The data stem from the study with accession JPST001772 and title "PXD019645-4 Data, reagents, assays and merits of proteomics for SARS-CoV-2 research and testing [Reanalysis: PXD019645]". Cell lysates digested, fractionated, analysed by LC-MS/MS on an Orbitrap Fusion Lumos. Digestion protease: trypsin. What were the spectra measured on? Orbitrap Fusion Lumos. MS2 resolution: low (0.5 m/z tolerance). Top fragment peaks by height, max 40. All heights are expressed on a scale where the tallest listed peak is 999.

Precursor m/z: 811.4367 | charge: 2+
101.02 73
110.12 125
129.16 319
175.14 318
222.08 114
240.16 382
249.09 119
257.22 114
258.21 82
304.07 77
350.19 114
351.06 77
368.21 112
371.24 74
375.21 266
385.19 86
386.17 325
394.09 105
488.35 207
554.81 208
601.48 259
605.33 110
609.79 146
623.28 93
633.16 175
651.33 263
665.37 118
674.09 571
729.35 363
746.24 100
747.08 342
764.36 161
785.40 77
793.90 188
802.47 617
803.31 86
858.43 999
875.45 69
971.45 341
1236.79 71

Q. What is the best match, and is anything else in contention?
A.
  EKQQHIEQLLAER: 99%

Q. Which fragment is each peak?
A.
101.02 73 ?
110.12 125 immonium H
129.16 319 ?
175.14 318 y1
222.08 114 ?
240.16 382 b2-H2O
249.09 119 ?
257.22 114 ?
258.21 82 ?
304.07 77 y2
350.19 114 ?
351.06 77 ?
368.21 112 b3-H2O
371.24 74 ?
375.21 266 y3
385.19 86 ?
386.17 325 b3
394.09 105 ?
488.35 207 y4
554.81 208 y9^2
601.48 259 y5
605.33 110 ?
609.79 146 y10-H2O^2
623.28 93 a5
633.16 175 b5-H2O
651.33 263 b5
665.37 118 ?
674.09 571 y11-H2O^2
729.35 363 y6
746.24 100 ?
747.08 342 y12^2
764.36 161 b6
785.40 77 ?
793.90 188 ?
802.47 617 precursor-H2O^2
803.31 86 ?
858.43 999 y7
875.45 69 b7-H2O
971.45 341 y8
1236.79 71 y10

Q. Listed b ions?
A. b3, b5 and b6.